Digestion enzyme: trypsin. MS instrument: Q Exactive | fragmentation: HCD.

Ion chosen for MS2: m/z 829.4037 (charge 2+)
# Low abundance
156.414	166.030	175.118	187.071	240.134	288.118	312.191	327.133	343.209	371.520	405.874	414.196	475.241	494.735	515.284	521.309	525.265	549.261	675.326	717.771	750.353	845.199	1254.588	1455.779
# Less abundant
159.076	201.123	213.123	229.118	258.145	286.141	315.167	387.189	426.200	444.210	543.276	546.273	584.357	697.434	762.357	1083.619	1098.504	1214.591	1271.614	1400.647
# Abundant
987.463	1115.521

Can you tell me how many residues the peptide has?
Number of residues: 15.

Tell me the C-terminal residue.
The residue is arginine (R).

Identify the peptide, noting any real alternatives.
SAVEGVQPQSEANWR (confident, 99%)

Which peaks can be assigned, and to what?
159.076 = b2, 175.118 = y1, 187.071 = int EG, 201.123 = int VE-CO, 229.118 = int VE, 240.134 = b3-H2O, 258.145 = b3, 286.141 = int VEG, 288.118 = int SEA, 387.189 = b4, 414.196 = int EGVQ, 426.200 = b5-H2O, 444.210 = b5, 475.241 = y3, 515.284 = a6, 525.265 = b6-H2O, 543.276 = b6, 546.273 = y4, 549.261 = y9-H2O^2, 675.326 = y5, 762.357 = y6, 987.463 = y8, 1098.504 = y9-NH3, 1115.521 = y9, 1214.591 = y10, 1254.588 = y11-NH3, 1271.614 = y11, 1400.647 = y12

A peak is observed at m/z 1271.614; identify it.
It is y11 at m/z 1271.614: the last 11 residues (GVQPQSEANWR), charge 1+.

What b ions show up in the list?
b2, b3, b4, b5 and b6.